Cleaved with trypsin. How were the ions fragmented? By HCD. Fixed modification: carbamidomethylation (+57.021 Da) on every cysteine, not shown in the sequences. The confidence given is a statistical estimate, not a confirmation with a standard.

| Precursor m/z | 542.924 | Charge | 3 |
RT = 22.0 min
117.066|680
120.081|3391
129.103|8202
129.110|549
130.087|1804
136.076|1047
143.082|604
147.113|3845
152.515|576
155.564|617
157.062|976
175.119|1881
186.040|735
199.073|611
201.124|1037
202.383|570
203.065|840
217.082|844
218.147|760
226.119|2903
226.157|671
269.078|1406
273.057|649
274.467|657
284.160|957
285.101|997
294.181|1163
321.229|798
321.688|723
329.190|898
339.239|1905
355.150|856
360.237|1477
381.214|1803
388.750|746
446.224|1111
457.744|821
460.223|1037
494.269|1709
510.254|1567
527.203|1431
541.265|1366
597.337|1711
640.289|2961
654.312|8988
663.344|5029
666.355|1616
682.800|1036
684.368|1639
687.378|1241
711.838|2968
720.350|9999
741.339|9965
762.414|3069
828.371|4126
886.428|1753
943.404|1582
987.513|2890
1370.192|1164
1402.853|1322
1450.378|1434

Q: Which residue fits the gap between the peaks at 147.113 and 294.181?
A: Subtraction gives 147.068, which matches the residue mass of phenylalanine (F) (147.068).

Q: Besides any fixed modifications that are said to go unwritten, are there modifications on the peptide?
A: Yes, specifically deamidation on N8.

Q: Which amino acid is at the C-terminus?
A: Lysine [K].

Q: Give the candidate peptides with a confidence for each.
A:
1. KPLSGNSN[Deamidated]SSGSESFK: 99%

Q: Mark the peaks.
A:
ion	m/z
immonium F	120.081
y1-H2O	129.103
y1-NH3	130.087
y1	147.113
b2	226.157
y2	294.181
b3-H2O	321.229
b3	339.239
y3	381.214
y4	510.254
b6	597.337
y6	654.312
b7-H2O	666.355
b7	684.368
y7	741.339
y8	828.371
b9	886.428
y9	943.404

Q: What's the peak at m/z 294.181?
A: The peak at m/z 294.181 is y2: the last 2 residues (FK), charge 1+.